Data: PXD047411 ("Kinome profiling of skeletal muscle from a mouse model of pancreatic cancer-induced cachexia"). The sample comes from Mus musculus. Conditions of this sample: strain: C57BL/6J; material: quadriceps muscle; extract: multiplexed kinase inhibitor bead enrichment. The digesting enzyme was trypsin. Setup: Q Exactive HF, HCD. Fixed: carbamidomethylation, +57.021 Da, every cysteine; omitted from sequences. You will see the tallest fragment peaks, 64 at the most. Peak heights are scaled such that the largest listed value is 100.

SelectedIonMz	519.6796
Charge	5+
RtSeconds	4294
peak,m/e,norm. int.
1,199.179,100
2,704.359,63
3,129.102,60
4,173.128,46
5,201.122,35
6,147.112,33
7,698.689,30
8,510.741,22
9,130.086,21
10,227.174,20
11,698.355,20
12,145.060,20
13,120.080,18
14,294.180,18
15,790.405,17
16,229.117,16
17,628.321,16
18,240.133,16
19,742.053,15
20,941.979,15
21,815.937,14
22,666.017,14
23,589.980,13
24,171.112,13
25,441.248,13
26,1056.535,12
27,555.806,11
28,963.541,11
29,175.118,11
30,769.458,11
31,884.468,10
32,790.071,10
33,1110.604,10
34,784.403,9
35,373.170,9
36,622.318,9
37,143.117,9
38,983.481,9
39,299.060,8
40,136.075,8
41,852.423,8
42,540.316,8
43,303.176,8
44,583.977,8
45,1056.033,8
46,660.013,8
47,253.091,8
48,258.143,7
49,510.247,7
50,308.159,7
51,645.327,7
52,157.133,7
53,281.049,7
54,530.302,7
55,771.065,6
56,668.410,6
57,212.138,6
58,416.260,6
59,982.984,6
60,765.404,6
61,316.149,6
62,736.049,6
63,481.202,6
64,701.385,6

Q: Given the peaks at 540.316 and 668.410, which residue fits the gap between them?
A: They sit 128.094 apart, and that matches lysine (K) (residue mass 128.095).

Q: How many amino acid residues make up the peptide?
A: Length: 22 residues.

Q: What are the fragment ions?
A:
  147.112 y1
  294.180 y2
  441.248 y3
  540.316 y4
  668.410 y5
  769.458 y6
  963.541 y8
  1110.604 y9
  555.806 y9^2
  701.385 y11^2
  815.937 y13^2
  884.468 y14^2
  589.980 y14^3
  941.979 y15^2
  628.321 y15^3
  666.017 y16^3
  1056.033 y17^2
  704.359 y17^3
  742.053 y18^3
  771.065 y19^3
  790.071 y20^3
  227.174 b2
  129.102 y1-H2O
  130.086 y1-NH3
  199.179 a2
  143.117 internal LG-CO
  145.060 internal GS
  171.112 internal LG
  173.128 internal SI-CO
  201.122 internal SI
  229.117 internal ID
  240.133 internal LGS-H2O
  253.091 internal DH
  258.143 internal LGS
  316.149 internal SID
  373.170 internal GSID
  481.202 internal DIDH
  120.080 F immonium
  136.075 Y immonium
  790.405 y20^3+i
  1056.535 y17^2+i

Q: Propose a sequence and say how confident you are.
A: LLGSIDIDHTQYKFGHTKVFFK
Chance of being right: 99%

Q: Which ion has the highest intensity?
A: The peak at m/z 199.179 is a2: the first 2 residues (LL), charge 1+, minus CO.

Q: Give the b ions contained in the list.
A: b2.

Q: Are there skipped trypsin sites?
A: 2 found, after K13 and K18.

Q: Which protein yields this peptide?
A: Myosin-2 (Myh2, G3UW82), residues 752 to 773; the same sequence is also encoded elsewhere (other genes: 3).